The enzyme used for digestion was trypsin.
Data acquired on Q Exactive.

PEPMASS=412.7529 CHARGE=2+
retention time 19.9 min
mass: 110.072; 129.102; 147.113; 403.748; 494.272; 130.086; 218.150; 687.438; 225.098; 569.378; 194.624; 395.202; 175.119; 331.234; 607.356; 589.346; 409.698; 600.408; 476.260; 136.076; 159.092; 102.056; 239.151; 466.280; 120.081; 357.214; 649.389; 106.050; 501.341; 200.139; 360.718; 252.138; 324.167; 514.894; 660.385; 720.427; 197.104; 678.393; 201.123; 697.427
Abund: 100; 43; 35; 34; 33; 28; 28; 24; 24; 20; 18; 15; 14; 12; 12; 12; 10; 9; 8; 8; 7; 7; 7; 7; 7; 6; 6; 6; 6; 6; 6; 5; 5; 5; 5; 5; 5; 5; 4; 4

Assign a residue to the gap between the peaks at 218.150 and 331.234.
Measured gap 113.084 versus residue mass 113.084: a match to leucine or isoleucine (L/I).

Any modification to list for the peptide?
Negative.

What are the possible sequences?
* HSVAVLAK [99%]

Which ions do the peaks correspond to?
110.072 [imm H]; 129.102 [y1-H2O]; 130.086 [y1-NH3]; 147.113 [y1]; 197.104 [a2]; 200.139 [y2-H2O]; 201.123 [y2-NH3]; 218.150 [y2]; 225.098 [b2]; 324.167 [b3]; 331.234 [y3]; 357.214 [internal SVAV]; 395.202 [b4]; 403.748 [prec-H2O++]; 466.280 [a5]; 476.260 [b5-H2O]; 494.272 [b5]; 501.341 [y5]; 589.346 [b6-H2O]; 600.408 [y6]; 607.356 [b6]; 660.385 [b7-H2O]; 678.393 [b7]; 687.438 [y7]

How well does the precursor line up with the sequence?
From the calculated m/z, 412.7531, an error of -0.4 ppm follows.